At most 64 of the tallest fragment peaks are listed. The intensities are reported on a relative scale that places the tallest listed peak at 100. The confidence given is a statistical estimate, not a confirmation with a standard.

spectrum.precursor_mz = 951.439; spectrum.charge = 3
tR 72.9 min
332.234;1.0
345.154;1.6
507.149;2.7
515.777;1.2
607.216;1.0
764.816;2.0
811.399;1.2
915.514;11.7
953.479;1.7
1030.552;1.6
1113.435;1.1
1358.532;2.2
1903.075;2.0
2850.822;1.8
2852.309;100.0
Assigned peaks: 332.234 [y3 +GKK], 915.514 [y9], 1030.552 [y10 +D], 515.777 [y10++], 507.149 [b4], 1358.532 [b13], 764.816 [b15-H2O++], 2852.309 [prec]
Call: C[Pyro-carbamidomethyl]SFEVAAHDLGMGSTYLDPTGSQIGKK, 35%

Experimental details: enzyme=trypsin.